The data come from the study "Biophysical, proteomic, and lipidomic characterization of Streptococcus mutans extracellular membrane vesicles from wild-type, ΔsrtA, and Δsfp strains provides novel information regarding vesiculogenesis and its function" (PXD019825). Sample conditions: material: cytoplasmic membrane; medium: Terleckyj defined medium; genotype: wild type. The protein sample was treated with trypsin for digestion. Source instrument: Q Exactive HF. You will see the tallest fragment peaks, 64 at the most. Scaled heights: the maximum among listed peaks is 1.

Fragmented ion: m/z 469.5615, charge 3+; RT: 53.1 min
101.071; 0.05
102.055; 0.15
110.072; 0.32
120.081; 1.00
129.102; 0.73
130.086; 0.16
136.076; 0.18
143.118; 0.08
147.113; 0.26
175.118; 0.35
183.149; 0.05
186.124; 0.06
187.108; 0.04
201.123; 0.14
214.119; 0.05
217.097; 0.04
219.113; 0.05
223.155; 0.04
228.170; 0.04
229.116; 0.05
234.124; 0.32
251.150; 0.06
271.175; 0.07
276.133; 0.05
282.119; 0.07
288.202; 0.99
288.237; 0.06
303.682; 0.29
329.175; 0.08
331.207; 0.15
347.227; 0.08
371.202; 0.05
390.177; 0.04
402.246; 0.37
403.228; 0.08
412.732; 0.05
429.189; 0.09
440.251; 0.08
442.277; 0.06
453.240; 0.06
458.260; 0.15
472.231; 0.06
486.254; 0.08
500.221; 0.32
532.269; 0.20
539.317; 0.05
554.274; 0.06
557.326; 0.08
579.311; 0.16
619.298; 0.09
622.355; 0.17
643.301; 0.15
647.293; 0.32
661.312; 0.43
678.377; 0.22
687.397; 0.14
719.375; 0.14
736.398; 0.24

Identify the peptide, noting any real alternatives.
SGHFAFVEEDIR
Reliability: 99%

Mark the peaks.
102.055 Imm-E, 110.072 Imm-H, 120.081 Imm-F, 175.118 y1, 201.123 internal-VE-28, 219.113 internal-FA, 229.116 internal-VE, 271.175 y2-17, 282.119 b3, 288.202 y2, 403.228 y3, 429.189 b4, 472.231 a5, 500.221 b5, 532.269 y4, 554.274 y9-18^2+, 619.298 a6, 643.301 y5-18, 647.293 b6, 661.312 y5
Further peaks fit a co-eluting peptide: VKIDTINFQTVK [z=3] - 147.113 y1, 228.170 b2, 347.227 y3, 557.326 b5, 622.355 y5, 736.398 y6